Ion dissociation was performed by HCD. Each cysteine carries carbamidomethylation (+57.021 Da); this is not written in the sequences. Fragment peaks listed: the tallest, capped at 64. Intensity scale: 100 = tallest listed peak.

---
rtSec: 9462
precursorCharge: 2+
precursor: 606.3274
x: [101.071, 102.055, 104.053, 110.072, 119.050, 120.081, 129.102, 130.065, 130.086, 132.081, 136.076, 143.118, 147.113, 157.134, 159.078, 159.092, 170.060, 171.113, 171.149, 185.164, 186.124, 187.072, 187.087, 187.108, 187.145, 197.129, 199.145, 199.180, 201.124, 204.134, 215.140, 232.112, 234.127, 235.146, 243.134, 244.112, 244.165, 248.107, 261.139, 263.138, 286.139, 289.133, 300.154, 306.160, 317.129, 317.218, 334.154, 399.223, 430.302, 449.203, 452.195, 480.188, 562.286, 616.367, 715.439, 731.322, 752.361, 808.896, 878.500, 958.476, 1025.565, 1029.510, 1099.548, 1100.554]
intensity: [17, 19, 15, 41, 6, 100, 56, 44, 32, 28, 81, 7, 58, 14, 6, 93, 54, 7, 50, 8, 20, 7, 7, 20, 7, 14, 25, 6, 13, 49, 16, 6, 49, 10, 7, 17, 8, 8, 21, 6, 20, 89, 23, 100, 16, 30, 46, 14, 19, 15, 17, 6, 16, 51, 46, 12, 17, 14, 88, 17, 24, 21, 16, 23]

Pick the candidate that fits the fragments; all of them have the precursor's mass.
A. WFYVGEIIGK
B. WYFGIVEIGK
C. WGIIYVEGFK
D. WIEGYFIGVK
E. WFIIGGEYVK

The answer is WFYVGEIIGK, option A.

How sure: firm, 99%
Fragment annotation: a2 (306.160) | F immonium (120.081) | W immonium (159.092) | y8 (878.500) | Y immonium (136.076) | y1 (147.113) | y1-H2O (129.102) | y6 (616.367) | y2 (204.134) | b2 (334.154) | y7 (715.439) | y1-NH3 (130.086) | y3 (317.218) | y9 (1025.565) | internal-GEI (300.154) | y2-H2O (186.124) | y2-NH3 (187.108) | internal-VGE (286.139) | E immonium (102.055) | y4 (430.302) | internal-EI-CO (215.140) | internal-YVGE (449.203) | internal-VGEI (399.223) | internal-YV-CO (235.146) | internal-IG-CO (143.118) | internal-GE (187.072) | internal-IG (171.113) | internal-EI (243.134) | internal-YV (263.138) | internal-GE-CO (159.078)